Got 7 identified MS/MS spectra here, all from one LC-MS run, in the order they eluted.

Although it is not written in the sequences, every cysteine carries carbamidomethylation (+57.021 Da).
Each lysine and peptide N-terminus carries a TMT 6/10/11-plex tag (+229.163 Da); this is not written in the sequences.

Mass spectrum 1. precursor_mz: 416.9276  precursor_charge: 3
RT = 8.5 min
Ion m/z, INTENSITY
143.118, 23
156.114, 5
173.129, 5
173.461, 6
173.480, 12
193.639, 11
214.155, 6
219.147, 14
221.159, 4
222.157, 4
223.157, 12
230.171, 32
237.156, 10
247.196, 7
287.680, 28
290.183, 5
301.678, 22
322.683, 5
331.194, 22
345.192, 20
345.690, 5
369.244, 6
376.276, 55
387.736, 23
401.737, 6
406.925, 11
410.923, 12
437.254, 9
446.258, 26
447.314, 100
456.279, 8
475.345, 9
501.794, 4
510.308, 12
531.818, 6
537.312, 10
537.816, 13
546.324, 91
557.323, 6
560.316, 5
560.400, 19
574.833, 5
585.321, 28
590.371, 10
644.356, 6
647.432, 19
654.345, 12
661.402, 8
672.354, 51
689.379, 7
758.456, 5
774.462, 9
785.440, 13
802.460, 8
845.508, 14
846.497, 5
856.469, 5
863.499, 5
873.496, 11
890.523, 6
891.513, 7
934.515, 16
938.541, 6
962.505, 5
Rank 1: RSESLAK, confident, 99%
Annotated peaks: y2 (447.314), y1 (376.276), b4-NH3 (672.354), intact tag (230.171), b3-NH3 (585.321), b3++ (301.678), b4++ (345.192), y4 (647.432), y3 (560.400), y6-H2O (845.508), b5-NH3 (785.440), p-H2O+++ (410.923), b6 (873.496), b1++ (193.639), b2++ (237.156), b6++ (437.254), b5 (802.460), b2-NH3 (456.279), b4 (689.379), b5++ (401.737), y6 (863.499), b6-NH3 (856.469), y5-H2O (758.456)

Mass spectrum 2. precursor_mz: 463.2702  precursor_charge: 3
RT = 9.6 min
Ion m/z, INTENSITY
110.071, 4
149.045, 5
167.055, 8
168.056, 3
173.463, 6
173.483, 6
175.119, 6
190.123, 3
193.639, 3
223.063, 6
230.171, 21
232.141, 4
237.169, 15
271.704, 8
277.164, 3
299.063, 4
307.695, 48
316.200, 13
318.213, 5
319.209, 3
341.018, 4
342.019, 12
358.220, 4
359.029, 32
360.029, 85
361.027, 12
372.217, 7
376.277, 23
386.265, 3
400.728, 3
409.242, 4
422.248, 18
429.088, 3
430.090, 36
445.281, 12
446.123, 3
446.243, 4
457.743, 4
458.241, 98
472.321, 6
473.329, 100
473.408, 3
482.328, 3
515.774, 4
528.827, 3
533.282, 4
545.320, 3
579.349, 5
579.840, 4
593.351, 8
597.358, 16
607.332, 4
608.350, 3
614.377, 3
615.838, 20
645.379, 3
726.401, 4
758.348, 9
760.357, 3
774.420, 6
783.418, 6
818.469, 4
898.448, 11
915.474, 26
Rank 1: RLDEGDPK, confident, 99%
Annotated peaks: y2 (473.329), b6++ (458.241), b3++ (307.695), b6 (915.474), y1 (376.277), intact tag (230.171), b3-NH3 (597.358), y2++ (237.169), b6-NH3 (898.448), b4++ (372.217), y5 (774.420), b5-NH3 (783.418), b4-NH3 (726.401), b1++ (193.639), b5++ (400.728), b3 (614.377), y4 (645.379), b2-NH3 (482.328)

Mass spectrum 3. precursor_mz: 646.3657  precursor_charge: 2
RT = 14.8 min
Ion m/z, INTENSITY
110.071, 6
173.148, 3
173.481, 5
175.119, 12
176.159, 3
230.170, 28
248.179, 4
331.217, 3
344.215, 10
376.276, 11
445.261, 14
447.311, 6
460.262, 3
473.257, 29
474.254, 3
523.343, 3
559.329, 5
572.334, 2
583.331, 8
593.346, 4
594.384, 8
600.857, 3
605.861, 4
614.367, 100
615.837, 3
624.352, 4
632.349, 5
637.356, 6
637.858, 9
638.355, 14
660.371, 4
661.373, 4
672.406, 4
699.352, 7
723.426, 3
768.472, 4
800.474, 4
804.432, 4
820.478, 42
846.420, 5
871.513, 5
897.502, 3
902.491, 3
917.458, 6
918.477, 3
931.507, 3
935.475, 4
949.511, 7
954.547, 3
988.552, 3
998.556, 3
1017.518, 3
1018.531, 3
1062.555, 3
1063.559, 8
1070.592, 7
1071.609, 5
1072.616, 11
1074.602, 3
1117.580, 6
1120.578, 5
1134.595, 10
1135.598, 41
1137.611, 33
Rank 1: TEVLQAM[+15.9949]VR, probable, 90%
Annotated peaks: p-CH4SO++ (614.367), intact tag (230.170), y1 (175.119), p-NH3++ (637.858), p-H2O++ (637.356), b3 (559.329), b6 (871.513), b5 (800.474), b4 (672.406), y7-CH4SO (768.472), b7-CH4SO (954.547), b7 (1018.531), b1 (331.217), b2 (460.262)
Another precursor seems to contribute: SSLDTAIAER, 2+, precursor 646.36. Ions: b4 (632.349), y6 (660.371), b6 (804.432), b8 (988.552)

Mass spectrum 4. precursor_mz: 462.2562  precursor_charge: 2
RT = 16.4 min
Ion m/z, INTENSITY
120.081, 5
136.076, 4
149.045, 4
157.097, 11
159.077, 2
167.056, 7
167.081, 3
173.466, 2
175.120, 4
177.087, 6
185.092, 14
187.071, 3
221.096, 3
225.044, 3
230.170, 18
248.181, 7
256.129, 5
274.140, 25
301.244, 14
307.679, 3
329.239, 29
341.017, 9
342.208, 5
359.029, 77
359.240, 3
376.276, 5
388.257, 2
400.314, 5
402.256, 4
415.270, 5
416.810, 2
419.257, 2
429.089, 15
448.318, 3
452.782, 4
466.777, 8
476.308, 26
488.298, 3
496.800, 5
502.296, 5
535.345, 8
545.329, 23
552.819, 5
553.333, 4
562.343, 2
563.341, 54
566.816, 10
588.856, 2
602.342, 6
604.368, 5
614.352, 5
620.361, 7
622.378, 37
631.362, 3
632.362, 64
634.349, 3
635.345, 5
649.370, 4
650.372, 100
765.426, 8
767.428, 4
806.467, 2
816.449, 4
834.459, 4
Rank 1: VFSSPSA, confident, 99%
Annotated peaks: b4 (650.372), b4-H2O (632.362), b3 (563.341), a4 (622.378), b1 (329.239), b2 (476.308), y3 (274.140), b3-H2O (545.329), intact tag (230.170), internal-SP (185.092), a1 (301.244), internal-SP-CO (157.097), a3 (535.345), y2 (177.087), y3-H2O (256.129), F immonium (120.081), b6-H2O (816.449), b6 (834.459), internal-SP-H2O (167.081), y2-H2O (159.077), a6 (806.467)

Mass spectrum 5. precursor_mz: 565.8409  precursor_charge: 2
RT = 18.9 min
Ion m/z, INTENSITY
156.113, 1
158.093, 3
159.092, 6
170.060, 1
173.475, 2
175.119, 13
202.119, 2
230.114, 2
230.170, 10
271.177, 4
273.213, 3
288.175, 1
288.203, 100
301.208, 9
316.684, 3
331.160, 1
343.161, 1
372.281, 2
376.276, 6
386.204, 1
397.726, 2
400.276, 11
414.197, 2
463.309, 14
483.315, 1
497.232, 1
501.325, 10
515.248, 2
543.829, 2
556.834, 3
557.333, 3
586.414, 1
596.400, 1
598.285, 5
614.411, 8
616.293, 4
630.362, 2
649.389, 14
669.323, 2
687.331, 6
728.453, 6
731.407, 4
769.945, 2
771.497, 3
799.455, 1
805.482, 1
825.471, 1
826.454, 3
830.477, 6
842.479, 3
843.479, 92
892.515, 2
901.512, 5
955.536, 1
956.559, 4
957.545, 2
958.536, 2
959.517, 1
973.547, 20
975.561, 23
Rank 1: AVTLNDLR, confident, 99%
Annotated peaks: y2 (288.203), b6 (843.479), y1 (175.119), b2 (400.276), b3 (501.325), intact tag (230.170), b1 (301.208), b4 (614.411), y7 (830.477), b5 (728.453), y2-NH3 (271.177), y6 (731.407), b7 (956.559), b6-NH3 (826.454), p-NH3++ (557.333), a1 (273.213), p-H2O++ (556.834), y1-NH3 (158.093), a2 (372.281), y5 (630.362), b6-H2O (825.471), a4 (586.414), b3-H2O (483.315), b4-H2O (596.400), internal-LND (343.161), y3-NH3 (386.204)

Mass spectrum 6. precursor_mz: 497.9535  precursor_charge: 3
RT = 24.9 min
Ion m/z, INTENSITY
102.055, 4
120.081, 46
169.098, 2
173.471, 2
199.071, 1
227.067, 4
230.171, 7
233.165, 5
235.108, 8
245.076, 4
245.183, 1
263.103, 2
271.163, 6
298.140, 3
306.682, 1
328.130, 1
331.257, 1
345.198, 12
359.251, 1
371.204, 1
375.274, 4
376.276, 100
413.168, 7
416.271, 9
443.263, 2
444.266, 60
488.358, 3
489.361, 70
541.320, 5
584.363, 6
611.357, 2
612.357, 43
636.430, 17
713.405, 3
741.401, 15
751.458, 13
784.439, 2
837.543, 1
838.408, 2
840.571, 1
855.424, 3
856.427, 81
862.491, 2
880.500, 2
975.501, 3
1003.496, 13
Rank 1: DVPAEDFIK, confident, 99%
Annotated peaks: y1 (376.276), b6 (856.427), y2 (489.361), b2 (444.266), F immonium (120.081), b4 (612.357), y3 (636.430), b5 (741.401), y4 (751.458), b7 (1003.496), b1 (345.198), a2 (416.271), internal-DF-CO (235.108), intact tag (230.171), internal-PAED (413.168), a4 (584.363), b3 (541.320), E immonium (102.055), internal-ED-H2O (227.067), internal-ED (245.076), a5 (713.405), a7 (975.501), internal-PAE (298.140), y5 (880.500), internal-DF (263.103), y5-H2O (862.491), internal-PA (169.098), y1-NH3 (359.251), y2++ (245.183)

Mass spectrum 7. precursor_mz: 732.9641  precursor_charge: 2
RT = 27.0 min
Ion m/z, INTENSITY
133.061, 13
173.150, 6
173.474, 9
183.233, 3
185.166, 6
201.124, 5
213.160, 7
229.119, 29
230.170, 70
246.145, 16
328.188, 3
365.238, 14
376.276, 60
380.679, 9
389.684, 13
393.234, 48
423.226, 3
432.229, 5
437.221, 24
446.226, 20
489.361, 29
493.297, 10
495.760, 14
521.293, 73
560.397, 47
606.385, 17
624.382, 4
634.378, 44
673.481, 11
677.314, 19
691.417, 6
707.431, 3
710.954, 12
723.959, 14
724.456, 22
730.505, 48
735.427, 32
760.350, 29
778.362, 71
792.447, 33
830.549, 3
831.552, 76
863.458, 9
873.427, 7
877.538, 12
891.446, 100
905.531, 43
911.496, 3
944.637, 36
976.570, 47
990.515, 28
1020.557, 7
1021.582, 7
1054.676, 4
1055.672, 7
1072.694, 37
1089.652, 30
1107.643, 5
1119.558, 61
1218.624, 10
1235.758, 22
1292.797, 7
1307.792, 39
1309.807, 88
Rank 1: YQITGIAIK, confident, 99%
Annotated peaks: y6 (831.552), b2 (521.293), intact tag (230.170), y1 (376.276), b1 (393.234), y5 (730.505), b7 (976.570), y3 (560.397), b3 (634.378), b6 (905.531), y8 (1072.694), y7 (944.637), b5 (792.447), b4 (735.427), b8 (1089.652), y2 (489.361), p-NH3++ (724.456), a3 (606.385), a1 (365.238), p-H2O++ (723.959), a6 (877.538), y4 (673.481), a2 (493.297), y8-NH3 (1055.672), y8-H2O (1054.676), a4 (707.431)

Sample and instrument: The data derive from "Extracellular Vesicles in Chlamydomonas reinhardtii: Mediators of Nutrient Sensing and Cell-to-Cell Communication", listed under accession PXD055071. Sample species: Chlamydomonas reinhardtii. Sample details: material: extracellular vesicles from culture medium. Proteins were subjected to digestion with trypsin. Instrument: Orbitrap Fusion (fragmentation by HCD).